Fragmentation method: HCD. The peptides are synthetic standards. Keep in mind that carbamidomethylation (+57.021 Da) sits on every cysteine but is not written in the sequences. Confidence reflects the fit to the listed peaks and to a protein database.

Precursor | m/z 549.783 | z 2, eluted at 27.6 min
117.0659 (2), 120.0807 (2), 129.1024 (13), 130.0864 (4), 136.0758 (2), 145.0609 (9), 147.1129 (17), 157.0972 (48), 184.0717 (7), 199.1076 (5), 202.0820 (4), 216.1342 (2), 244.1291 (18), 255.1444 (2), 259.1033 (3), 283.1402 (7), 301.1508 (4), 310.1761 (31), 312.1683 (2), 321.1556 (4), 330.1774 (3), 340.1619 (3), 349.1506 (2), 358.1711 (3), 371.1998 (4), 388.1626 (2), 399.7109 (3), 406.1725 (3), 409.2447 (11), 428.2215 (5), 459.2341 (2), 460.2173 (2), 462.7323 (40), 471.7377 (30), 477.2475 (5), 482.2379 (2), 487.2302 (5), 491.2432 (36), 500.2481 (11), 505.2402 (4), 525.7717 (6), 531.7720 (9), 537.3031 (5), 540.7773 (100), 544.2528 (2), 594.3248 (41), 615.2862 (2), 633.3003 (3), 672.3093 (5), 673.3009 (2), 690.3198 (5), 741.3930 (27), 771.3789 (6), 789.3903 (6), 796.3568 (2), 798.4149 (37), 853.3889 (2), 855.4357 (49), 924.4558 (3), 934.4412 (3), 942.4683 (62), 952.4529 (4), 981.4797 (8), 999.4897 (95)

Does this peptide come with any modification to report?
No reportable modification.

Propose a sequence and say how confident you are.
{"VGSGGFGQVYK": 0.99}

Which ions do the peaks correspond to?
[(117.0659, "int. GS-CO"), (120.0807, "immonium F"), (129.1024, "a2+"), (130.0864, "y1-NH3+"), (136.0758, "immonium Y"), (145.0609, "int. GS"), (147.1129, "y1+"), (157.0972, "b2+"), (184.0717, "int. GSG-H2O"), (202.0820, "int. GSG"), (216.1342, "a3+"), (244.1291, "b3+"), (259.1033, "int. GSGG"), (283.1402, "b4-H2O+"), (301.1508, "b4+"), (310.1761, "y2+"), (330.1774, "a5+"), (340.1619, "b5-H2O+"), (349.1506, "int. SGGF"), (358.1711, "b5+"), (371.1998, "y6++"), (399.7109, "y7++"), (409.2447, "y3+"), (428.2215, "y8++"), (462.7323, "y9-H2O++"), (471.7377, "y9++"), (477.2475, "a6+"), (487.2302, "b6-H2O+"), (491.2432, "y10-H2O++"), (500.2481, "y10++"), (505.2402, "b6+"), (537.3031, "y4+"), (540.7773, "p-H2O++"), (544.2528, "b7-H2O+"), (594.3248, "y5+"), (672.3093, "b8-H2O+"), (673.3009, "b8-NH3+"), (690.3198, "b8+"), (741.3930, "y6+"), (771.3789, "b9-H2O+"), (789.3903, "b9+"), (798.4149, "y7+"), (855.4357, "y8+"), (924.4558, "y9-H2O+"), (934.4412, "b10-H2O+"), (942.4683, "y9+"), (952.4529, "b10+"), (981.4797, "y10-H2O+"), (999.4897, "y10+")]